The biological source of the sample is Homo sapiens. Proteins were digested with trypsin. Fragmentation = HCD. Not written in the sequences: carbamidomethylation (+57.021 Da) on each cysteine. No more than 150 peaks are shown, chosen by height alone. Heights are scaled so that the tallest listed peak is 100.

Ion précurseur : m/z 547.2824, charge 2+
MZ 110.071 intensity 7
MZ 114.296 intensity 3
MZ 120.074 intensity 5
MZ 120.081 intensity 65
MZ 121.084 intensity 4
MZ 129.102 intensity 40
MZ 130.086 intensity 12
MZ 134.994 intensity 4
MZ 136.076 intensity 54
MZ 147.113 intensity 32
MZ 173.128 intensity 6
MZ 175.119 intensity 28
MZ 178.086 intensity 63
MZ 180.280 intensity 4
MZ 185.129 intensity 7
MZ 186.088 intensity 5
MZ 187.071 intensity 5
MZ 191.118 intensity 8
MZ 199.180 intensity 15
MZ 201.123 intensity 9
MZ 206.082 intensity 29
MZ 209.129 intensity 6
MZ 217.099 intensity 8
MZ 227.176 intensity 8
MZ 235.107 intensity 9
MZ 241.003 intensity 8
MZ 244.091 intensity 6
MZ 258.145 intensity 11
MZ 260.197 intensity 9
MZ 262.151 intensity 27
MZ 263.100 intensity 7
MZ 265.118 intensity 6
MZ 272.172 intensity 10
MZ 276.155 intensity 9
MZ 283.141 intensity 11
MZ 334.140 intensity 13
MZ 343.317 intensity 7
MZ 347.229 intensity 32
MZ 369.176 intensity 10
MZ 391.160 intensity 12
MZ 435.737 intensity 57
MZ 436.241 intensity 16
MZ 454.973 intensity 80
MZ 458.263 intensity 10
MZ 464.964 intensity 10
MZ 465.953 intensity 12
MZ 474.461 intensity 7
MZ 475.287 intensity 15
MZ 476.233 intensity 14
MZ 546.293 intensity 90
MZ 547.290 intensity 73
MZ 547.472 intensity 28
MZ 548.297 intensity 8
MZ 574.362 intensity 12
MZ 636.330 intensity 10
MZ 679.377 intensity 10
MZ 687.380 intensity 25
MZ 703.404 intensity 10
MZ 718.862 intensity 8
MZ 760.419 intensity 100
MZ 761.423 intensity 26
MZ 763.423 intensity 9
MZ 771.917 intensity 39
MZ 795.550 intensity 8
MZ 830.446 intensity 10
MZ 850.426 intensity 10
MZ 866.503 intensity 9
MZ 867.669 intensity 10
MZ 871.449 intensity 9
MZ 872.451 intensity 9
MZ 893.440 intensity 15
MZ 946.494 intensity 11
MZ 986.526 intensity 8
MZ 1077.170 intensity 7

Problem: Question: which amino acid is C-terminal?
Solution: Lysine, written K.

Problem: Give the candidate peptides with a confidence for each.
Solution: [Acetyl]-YQGEVQSLK
Confidence: 0.99

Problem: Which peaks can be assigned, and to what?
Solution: 147.11 y1, 260.20 y2, 347.23 y3, 475.29 y4, 574.36 y5, 703.40 y6, 760.42 y7, 206.08 b1, 334.14 b2, 391.16 b3, 129.10 y1-H2O, 130.09 y1-NH3, 458.26 y4-NH3, 871.45 y8-NH3, 435.74 y8-H2O^2, 178.09 a1, 173.13 internal SL-CO, 186.09 internal QG, 187.07 internal GE, 201.12 internal SL, 136.08 Y immonium, 436.24 y8-H2O^2+i, 761.42 y7+i, 872.45 y8-NH3+i

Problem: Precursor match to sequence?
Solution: The calculated m/z equals 547.2798; accordingly, the error equals +4.7 ppm.

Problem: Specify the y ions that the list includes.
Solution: y1, y2, y3, y4, y5, y6 and y7.